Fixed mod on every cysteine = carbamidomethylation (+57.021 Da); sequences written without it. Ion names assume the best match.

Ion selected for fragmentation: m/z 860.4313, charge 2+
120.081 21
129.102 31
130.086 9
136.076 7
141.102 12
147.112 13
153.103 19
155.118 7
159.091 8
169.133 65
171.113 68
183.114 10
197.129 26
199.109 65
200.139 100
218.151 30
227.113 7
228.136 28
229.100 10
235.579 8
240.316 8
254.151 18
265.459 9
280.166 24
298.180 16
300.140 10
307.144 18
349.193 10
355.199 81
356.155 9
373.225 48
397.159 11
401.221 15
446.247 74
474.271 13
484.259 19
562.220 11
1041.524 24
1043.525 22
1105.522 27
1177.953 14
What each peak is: 147.112 y1 +K; 218.151 y2 +A; 349.193 y3 +M; 446.247 y4 +P; 1105.522 y11; 199.109 b2 +TP; 298.180 b3 +V; 355.199 b4 +G; 129.102 y1-H2O; 130.086 y1-NH3; 200.139 y2-H2O; 1041.524 y11-CH4SO; 280.166 b3-H2O; 484.259 b5-H2O; 171.113 a2; 169.133 int. PV-CO; 197.129 int. PV; 228.136 int. GLG; 229.100 int. PM; 254.151 int. PVG; 300.140 int. PMA; 401.221 int. PVGF; 120.081 F immonium
Peptide matches:
#1 TPVGFIGLGNM(ox)GNPMAK (confidence 0.99)
Modified residues: oxidation on M11
Formula: C75H122N20O22S2
Share of listed intensity explained: 76%
Protein: 3-hydroxyisobutyrate dehydrogenase, mitochondrial (Hibadh, Q99L13)
Position in protein: 39-55
Species: Mus musculus
Neutral mass: 1718.848 Da

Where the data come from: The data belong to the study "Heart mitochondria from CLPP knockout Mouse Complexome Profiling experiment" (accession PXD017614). Organism: Mus musculus. enzyme=trypsin. MS/MS acquired on Q Exactive. Peaks come from MaxQuant's processed lists, in which most multiply charged fragments are given as 1+.